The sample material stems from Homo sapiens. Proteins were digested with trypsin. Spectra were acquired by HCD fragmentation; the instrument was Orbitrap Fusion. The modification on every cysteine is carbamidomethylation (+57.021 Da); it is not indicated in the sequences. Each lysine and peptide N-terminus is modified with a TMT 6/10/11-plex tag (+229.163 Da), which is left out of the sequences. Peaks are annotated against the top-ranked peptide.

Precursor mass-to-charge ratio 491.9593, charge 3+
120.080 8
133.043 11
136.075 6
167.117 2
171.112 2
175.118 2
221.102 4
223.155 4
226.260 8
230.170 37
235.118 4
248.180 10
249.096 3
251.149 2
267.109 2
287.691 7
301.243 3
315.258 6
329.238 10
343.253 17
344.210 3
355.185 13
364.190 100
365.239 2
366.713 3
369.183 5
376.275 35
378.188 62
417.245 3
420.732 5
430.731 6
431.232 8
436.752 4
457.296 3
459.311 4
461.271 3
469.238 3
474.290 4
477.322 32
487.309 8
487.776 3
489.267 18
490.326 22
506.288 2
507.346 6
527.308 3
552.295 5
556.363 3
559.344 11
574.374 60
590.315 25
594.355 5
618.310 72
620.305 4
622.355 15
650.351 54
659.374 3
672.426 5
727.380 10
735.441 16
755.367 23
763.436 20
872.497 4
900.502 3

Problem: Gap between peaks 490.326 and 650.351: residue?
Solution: Measured gap 160.025 versus residue mass 160.031: a match to cysteine (C) with carbamidomethylation.

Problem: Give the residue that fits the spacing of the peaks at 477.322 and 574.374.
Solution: Taking the difference yields 97.052, in agreement with proline (P), residue mass 97.053.

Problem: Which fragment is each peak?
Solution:
376.275 y1
477.322 y2
574.374 y3
287.691 y3²⁺
343.253 b1
490.326 b2
650.351 b3
763.436 b4
900.502 b5
459.311 y2-H2O
556.363 y3-H2O
315.258 a1
622.355 a3
735.441 a4
872.497 a5
120.080 F immonium
133.043 C(cam) immonium
230.170 whole tag

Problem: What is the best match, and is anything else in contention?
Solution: LFCLHPTK
Certainty: confident